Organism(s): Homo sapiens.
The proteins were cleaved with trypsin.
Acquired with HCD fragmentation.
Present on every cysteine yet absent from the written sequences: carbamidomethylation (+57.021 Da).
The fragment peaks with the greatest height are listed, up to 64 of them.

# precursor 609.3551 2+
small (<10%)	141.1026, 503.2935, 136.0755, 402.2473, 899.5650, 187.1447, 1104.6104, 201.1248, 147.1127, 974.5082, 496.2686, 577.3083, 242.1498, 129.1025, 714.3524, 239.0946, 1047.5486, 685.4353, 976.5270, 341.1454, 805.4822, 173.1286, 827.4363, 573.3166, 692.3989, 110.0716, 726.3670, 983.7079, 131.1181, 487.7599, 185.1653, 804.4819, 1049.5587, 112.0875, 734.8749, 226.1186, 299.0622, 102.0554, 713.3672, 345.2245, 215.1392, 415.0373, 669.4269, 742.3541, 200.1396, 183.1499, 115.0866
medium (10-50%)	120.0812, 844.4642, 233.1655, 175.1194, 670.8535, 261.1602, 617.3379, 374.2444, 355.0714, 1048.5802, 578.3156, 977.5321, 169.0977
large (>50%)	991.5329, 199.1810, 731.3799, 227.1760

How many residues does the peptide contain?
11 amino acid residues.

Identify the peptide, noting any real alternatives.
#1 IIFLNNTGGLR: 0.99

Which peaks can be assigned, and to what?
991.5329 [y9], 199.1810 [a2], 731.3799 [y7], 227.1760 [b2], 120.0812 [imm. F], 844.4642 [y8], 233.1655 [internal IF-CO], 175.1194 [y1], 261.1602 [internal IF], 617.3379 [y6], 374.2444 [b3], 503.2935 [y5], 402.2473 [y4], 1104.6104 [y10], 974.5082 [y9-NH3], 496.2686 [y9(2+)], 714.3524 [y7-NH3], 827.4363 [y8-NH3], 487.7599 [y9-NH3(2+)], 112.0875 [imm. R-NH3], 713.3672 [y7-H2O], 345.2245 [y3]

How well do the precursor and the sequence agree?
m/z calculated: 609.3537. Resulting error: +2.3 ppm.

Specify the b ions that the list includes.
b2 and b3.

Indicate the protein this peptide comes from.
N-acetylglutamate synthase, mitochondrial (NAGS, Q8N159), residues 290 to 300.